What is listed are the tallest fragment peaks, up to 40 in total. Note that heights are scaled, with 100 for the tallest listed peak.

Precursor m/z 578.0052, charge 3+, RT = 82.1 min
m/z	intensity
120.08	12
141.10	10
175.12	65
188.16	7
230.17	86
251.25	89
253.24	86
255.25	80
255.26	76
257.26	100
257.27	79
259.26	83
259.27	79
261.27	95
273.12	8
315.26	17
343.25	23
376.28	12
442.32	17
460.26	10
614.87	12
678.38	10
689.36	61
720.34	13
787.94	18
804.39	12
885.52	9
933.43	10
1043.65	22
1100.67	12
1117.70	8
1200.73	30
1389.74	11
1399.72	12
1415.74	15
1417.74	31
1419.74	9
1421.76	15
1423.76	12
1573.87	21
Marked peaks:
175.12,y1 +R
689.36,y6
804.39,y7 +D
933.43,y8 +E
1389.74,y10 +VK[TMT6plex]
343.25,b1 +[TMT6plex]-L
442.32,b2 +V
1043.65,b5 +K[TMT6plex]ED
1100.67,b6 +G
614.87,b7²⁺ +Q
273.12,y2-NH3
315.26,a1
230.17,whole tag
Assignment: [TMT6plex]-LVK[TMT6plex]EDGQLTDR
Probability correct: 99%
Competing matches: nothing close
Modifications: a TMT 6/10/11-plex tag on the N-terminus and a TMT 6/10/11-plex tag on K3; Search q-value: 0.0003

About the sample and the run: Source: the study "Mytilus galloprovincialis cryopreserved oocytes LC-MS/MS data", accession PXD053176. The sample is from Mytilus galloprovincialis. Sample details: material: oocytes; multiplexed conditions: seawater control, DMSO 1.5 M, ethylene glycol 1.5 M, each cryoprotectant with flash freezing or monitored slow freezing; fraction: 4. The peptides result from digestion with trypsin. Mass spectrometer: LTQ Orbitrap Elite.